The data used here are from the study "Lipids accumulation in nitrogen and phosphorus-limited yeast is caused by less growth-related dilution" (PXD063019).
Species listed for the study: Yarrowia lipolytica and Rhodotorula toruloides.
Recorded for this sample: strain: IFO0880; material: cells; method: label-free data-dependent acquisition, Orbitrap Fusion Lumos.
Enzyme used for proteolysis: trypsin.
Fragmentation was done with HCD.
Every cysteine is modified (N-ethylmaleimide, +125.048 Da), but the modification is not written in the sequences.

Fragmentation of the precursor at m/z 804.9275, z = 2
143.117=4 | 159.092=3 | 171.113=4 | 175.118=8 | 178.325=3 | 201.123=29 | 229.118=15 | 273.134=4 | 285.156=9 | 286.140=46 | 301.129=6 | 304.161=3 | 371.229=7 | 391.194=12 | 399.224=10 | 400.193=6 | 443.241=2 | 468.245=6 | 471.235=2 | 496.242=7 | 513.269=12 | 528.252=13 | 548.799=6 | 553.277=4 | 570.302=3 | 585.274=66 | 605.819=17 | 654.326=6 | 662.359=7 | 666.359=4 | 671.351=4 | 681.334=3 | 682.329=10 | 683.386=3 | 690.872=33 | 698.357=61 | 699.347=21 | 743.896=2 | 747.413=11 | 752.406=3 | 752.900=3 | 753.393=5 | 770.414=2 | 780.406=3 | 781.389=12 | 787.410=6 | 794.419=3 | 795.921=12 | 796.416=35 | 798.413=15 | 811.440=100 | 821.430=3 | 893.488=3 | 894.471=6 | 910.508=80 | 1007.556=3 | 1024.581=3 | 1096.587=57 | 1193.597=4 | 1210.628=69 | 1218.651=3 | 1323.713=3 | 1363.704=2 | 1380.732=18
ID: DIGLNWVILGHSER (very high)
PTMs: none; Elemental formula: C72H113N21O21; Precursor error: -1.0 ppm; Share of listed intensity explained: 93%; Bond coverage: 13 of 13; Neutral mass: 1607.840 Da
What each peak is: {"y7": 811.440, "y8": 910.508, "y10": 1210.628, "y5": 585.274, "y6": 698.357, "y9": 1096.587, "b3": 286.140, "p-NH3++": 796.416, "y12++": 690.872, "a2": 201.123, "b6": 699.347, "y12": 1380.732, "y10++": 605.819, "b7": 798.413, "b2": 229.118, "y4": 528.252, "p-H2O++": 795.921, "b5": 513.269, "y3": 391.194, "b7-NH3": 781.389, "y13++": 747.413, "b4": 399.224, "GLN internal": 285.156, "y1": 175.118, "y11++": 662.359, "a4": 371.229, "b5-NH3": 496.242, "b8-NH3": 894.471, "NW internal": 301.129, "y9++": 548.799, "y10-NH3": 1193.597, "NW-CO internal": 273.134, "IG internal": 171.113, "IG-CO internal": 143.117, "a6": 671.351, "b11": 1218.651, "b9": 1024.581, "b9-NH3": 1007.556, "b6-H2O": 681.334, "y11": 1323.713, "imm. W": 159.092, "b7-H2O": 780.406, "y7-NH3": 794.419, "b8-H2O": 893.488, "y2": 304.161, "y12-NH3": 1363.704, "GLNW internal": 471.235, "a7": 770.414}